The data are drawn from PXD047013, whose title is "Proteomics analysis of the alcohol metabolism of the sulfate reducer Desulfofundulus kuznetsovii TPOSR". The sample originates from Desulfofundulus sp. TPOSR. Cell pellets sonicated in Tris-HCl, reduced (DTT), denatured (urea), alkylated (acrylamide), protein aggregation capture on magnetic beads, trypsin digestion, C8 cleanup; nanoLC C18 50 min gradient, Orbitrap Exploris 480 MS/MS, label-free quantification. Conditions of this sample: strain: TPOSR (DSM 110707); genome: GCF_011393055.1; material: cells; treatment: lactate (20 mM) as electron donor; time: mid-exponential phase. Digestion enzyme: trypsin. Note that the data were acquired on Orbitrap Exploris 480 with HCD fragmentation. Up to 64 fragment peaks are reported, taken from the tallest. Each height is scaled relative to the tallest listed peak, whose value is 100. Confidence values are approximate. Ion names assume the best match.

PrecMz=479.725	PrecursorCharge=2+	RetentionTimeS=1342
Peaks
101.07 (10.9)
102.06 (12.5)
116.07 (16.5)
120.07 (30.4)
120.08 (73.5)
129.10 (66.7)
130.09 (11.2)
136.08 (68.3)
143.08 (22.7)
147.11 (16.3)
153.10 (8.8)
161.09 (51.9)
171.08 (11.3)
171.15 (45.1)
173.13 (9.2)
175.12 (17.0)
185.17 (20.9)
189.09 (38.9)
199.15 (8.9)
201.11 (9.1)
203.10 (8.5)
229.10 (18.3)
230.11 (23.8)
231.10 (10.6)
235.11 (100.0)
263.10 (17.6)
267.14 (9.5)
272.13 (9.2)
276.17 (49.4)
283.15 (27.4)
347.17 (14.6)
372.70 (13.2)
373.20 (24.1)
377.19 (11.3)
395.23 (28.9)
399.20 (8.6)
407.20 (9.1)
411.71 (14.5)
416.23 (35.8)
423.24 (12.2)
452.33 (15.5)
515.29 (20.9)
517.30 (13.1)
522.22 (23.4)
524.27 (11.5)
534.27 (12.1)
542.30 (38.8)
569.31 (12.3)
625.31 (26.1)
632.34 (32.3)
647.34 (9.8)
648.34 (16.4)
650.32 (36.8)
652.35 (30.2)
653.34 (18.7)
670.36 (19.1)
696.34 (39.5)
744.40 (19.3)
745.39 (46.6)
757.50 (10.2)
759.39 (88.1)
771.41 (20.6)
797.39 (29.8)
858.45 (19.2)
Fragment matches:
147.11 y1
524.27 y4
625.31 y5
696.34 y6
263.10 b2
129.10 y1-18
130.09 y1-17
632.34 y6-64
235.11 a2
120.08 imm. F
Call: DFATMM(+15.99)VK [55%]; alternatively DFATM(+15.99)MVK [45%]
The peaks do not settle the modification site.